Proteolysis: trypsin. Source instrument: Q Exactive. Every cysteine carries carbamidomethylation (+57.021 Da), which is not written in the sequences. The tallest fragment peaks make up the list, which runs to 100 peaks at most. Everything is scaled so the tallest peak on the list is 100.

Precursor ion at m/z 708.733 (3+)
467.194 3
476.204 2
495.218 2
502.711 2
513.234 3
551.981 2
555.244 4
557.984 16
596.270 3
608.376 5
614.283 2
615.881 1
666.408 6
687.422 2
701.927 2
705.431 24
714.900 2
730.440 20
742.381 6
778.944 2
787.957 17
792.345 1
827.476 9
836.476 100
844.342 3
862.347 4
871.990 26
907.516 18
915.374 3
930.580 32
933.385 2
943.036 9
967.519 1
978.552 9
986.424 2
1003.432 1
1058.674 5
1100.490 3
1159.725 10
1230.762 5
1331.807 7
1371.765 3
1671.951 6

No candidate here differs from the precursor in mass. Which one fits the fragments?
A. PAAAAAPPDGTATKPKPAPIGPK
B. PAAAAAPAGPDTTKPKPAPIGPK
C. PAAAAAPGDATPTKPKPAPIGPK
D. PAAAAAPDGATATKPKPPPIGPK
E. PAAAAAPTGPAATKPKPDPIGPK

Option D. Matched b and y fragment ions: 7 for A, 7 for B, 12 for C, 18 for D and 7 for E.

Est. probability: 0.98
Ions assigned: 513.234 [int(PDGATA)], 608.376 [y6], 615.881 [y12^2], 666.408 [y13^2], 701.927 [y14^2], 705.431 [y7], 730.440 [y15^2], 778.944 [y16-18^2], 787.957 [y16^2], 827.476 [y17-18^2], 836.476 [y17^2], 871.990 [y18^2], 907.516 [y19^2], 930.580 [y9], 943.036 [y20^2], 978.552 [y21^2], 1058.674 [y10], 1159.725 [y11], 1230.762 [y12], 1331.807 [y13], 1671.951 [y17]